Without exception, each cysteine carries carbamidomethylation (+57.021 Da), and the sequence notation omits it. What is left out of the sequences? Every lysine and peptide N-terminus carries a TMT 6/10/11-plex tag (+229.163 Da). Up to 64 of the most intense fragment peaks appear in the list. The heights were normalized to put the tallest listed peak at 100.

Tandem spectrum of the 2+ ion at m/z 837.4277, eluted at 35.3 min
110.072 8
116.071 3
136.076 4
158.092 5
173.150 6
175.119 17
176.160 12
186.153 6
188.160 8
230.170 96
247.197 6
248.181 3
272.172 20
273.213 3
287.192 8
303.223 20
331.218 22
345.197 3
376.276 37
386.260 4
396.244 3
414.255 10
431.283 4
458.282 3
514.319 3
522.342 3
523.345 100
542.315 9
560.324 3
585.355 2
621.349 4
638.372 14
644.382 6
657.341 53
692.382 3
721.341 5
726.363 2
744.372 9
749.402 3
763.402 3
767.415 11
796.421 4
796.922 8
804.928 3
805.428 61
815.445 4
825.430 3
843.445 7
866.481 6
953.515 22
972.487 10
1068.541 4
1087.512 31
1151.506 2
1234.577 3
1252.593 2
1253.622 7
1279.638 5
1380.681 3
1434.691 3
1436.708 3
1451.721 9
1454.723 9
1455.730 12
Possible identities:
#1 TM(ox)QDSVEDFK (99%)
Modifications: oxidation on M2 | Formula: C66[13C]8H118N14[15N]2O25S | Precursor error: +1.5 ppm | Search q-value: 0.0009 | Measured neutral mass: 1672.841 Da | Residues whose order the peaks leave open: M2-Q3
Interpreted peaks:
110.072 8 unassigned
116.071 3 unassigned
136.076 4 unassigned
158.092 5 unassigned
173.150 6 unassigned
175.119 17 unassigned
176.160 12 unassigned
186.153 6 unassigned
188.160 8 unassigned
230.170 96 intact tag
247.197 6 unassigned
248.181 3 unassigned
272.172 20 unassigned
273.213 3 unassigned
287.192 8 unassigned
303.223 20 a1
331.218 22 b1
345.197 3 unassigned
376.276 37 y1
386.260 4 unassigned
396.244 3 unassigned
414.255 10 b2-CH4SO
431.283 4 unassigned
458.282 3 unassigned
514.319 3 unassigned
522.342 3 unassigned
523.345 100 y2
542.315 9 b3-CH4SO
560.324 3 unassigned
585.355 2 unassigned
621.349 4 y3-NH3
638.372 14 y3
644.382 6 unassigned
657.341 53 b4-CH4SO
692.382 3 unassigned
721.341 5 b4
726.363 2 unassigned
744.372 9 b5-CH4SO
749.402 3 y4-H2O
763.402 3 unassigned
767.415 11 y4
796.421 4 unassigned
796.922 8 unassigned
804.928 3 unassigned
805.428 61 prec-CH4SO^2
815.445 4 unassigned
825.430 3 unassigned
843.445 7 b6-CH4SO
866.481 6 y5
953.515 22 y6
972.487 10 b7-CH4SO
1068.541 4 y7
1087.512 31 b8-CH4SO
1151.506 2 b8
1234.577 3 b9-CH4SO
1252.593 2 unassigned
1253.622 7 unassigned
1279.638 5 y9-CH4SO
1380.681 3 unassigned
1434.691 3 unassigned
1436.708 3 unassigned
1451.721 9 unassigned
1454.723 9 unassigned
1455.730 12 unassigned

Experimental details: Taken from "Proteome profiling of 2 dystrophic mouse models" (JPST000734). Sample origin: Mus musculus. The sample: strain: C57BL/6 background; material: tibialis anterior muscle; health: mixed: healthy and Duchenne muscular dystrophy models; time: 80 weeks of age; multiplexed genotypes: wild type, mdx, mdx52 (3 mice each); fraction: IEF fraction 22. Protease for the digest: trypsin. Data were collected with HCD fragmentation on Q Exactive.